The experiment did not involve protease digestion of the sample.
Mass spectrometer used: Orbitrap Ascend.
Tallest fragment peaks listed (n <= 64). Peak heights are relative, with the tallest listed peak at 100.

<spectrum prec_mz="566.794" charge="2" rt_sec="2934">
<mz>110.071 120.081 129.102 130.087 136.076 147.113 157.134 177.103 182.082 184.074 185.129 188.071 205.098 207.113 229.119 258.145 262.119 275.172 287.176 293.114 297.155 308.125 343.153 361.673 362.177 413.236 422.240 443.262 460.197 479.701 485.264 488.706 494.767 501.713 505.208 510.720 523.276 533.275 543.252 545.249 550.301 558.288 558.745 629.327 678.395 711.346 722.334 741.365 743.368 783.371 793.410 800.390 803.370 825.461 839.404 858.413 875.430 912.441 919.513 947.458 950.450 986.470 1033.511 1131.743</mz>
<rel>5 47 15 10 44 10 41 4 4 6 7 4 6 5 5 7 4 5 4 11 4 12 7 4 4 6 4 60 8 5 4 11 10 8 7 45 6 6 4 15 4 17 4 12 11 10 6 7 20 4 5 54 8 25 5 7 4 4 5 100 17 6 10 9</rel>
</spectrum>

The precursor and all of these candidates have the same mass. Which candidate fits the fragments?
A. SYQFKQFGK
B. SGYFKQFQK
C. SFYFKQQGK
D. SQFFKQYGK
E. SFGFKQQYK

Which one? B, SGYFKQFQK. Matched b and y ion counts: 3 for A, 13 for B, 4 for C, 3 for D and 3 for E.

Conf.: firm, 99%
Explained peaks: {"imm(F)": 120.08, "imm(Y)": 136.08, "y6": 825.46, "precursor-NH3++": 558.29, "y1-H2O": 129.10, "b3": 308.13, "y5": 678.40, "y1": 147.11, "b6": 711.35, "y1-NH3": 130.09, "y7++": 494.77, "b7": 858.41, "y2-NH3": 258.15, "y4-NH3": 533.28, "y8++": 523.28, "y6++": 413.24, "b8": 986.47, "y2": 275.17, "y3": 422.24, "y4": 550.30}
Looks chimeric with: AIFGNADPAQK, 2+, precursor 566.29. Ions: b2 185.13, y4 443.26, y6 629.33, y7 743.37, y8 800.39, y9 947.46